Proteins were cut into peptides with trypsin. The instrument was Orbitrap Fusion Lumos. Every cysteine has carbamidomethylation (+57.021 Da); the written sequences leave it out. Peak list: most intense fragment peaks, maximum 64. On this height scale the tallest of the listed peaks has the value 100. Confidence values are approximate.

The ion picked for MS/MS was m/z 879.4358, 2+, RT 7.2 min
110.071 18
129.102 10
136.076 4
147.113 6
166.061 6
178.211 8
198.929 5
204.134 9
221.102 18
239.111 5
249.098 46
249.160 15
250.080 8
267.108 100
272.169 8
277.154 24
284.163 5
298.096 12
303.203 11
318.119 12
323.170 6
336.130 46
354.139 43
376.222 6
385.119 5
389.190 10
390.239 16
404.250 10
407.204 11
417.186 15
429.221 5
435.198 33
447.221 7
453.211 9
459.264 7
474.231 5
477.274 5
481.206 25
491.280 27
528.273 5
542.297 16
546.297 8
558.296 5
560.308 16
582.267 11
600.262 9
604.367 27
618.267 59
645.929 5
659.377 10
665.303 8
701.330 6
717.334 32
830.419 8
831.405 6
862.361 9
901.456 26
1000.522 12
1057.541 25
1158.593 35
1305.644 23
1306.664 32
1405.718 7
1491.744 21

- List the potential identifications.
  EHSVFTGVAIVHCSSK (99%)

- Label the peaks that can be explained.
  110.071	imm(H)
129.102	y1-H2O
147.113	y1
239.111	a2
249.098	b2-H2O
267.108	b2
298.096	internal-HC
336.130	b3-H2O
354.139	b3
435.198	b4-H2O
453.211	b4
481.206	y4
582.267	b5-H2O
618.267	y5
701.330	b6
717.334	y6
830.419	y7
901.456	y8
1000.522	y9
1057.541	y10
1158.593	y11

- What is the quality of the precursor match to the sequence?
  The calculated m/z equals 879.4356; accordingly, the error equals +0.2 ppm.

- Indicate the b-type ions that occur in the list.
  b2, b3, b4 and b6.

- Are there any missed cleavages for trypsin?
  Count: 0.